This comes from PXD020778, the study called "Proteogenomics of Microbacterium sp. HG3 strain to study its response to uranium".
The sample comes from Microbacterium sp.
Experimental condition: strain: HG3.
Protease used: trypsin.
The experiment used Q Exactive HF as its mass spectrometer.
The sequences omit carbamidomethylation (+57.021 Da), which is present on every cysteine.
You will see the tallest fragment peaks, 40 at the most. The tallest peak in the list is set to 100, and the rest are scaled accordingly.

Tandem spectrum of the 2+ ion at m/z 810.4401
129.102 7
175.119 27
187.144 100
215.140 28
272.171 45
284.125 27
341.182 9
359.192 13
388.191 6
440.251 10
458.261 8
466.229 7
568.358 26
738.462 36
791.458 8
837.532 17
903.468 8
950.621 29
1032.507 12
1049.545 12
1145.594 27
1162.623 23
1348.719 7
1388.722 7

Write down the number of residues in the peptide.
Number of residues: 14.

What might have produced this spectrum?
TIGSVLEETVYRPR
Probability: 99%

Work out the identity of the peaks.
175.119 is y1 | 187.144 is a2 | 215.140 is b2 | 272.171 is y2 | 341.182 is b4-H2O | 359.192 is b4 | 440.251 is b5-H2O | 458.261 is b5 | 791.458 is y6 | 903.468 is y7-NH3 | 1032.507 is y8-NH3 | 1049.545 is y8 | 1145.594 is y9-NH3 | 1162.623 is y9 | 1348.719 is b12 | 1388.722 is y12-NH3

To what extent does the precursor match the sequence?
Calculated m/z: 810.4412; error: -1.4 ppm.

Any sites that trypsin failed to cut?
None.